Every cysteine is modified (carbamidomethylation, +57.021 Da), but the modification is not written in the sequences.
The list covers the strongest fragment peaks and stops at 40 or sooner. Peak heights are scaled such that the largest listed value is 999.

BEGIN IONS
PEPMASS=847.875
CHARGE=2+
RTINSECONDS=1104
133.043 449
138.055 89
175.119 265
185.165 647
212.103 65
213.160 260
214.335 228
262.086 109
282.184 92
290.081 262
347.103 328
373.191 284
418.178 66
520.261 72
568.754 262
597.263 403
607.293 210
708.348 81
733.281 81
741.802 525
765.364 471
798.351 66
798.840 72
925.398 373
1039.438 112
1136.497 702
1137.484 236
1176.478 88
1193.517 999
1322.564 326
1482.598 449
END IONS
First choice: VICEGPNCGTSGCKR
P(correct): 0.99
Modified residues: only the fixed ones
Share of listed intensity explained: 91%
Bonds covered: 12 of 14
From protein: Uncharacterized protein (DPMN_031324, A0A9D4RH80)
Position in protein: 2172-2186
Protein's organism: Dreissena polymorpha
Observed mass: 1693.735 Da
What each peak is: 133.043 (immonium C(cam)); 175.119 (y1); 185.165 (a2); 212.103 (internal PN); 213.160 (b2); 262.086 (internal CE-CO); 290.081 (internal CE); 347.103 (internal CEG); 373.191 (b3); 520.261 (y4); 568.754 (y10 2+); 597.263 (y11 2+); 607.293 (y5); 708.348 (y6); 733.281 (y13-NH3 2+); 741.802 (y13 2+); 765.364 (y7); 798.351 (y14 2+); 925.398 (y8); 1039.438 (y9); 1136.497 (y10); 1176.478 (y11-NH3); 1193.517 (y11); 1322.564 (y12); 1482.598 (y13)

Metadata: Species of origin: Dreissena polymorpha. Peptides were generated by digestion with trypsin. Spectrometer: Q Exactive HF.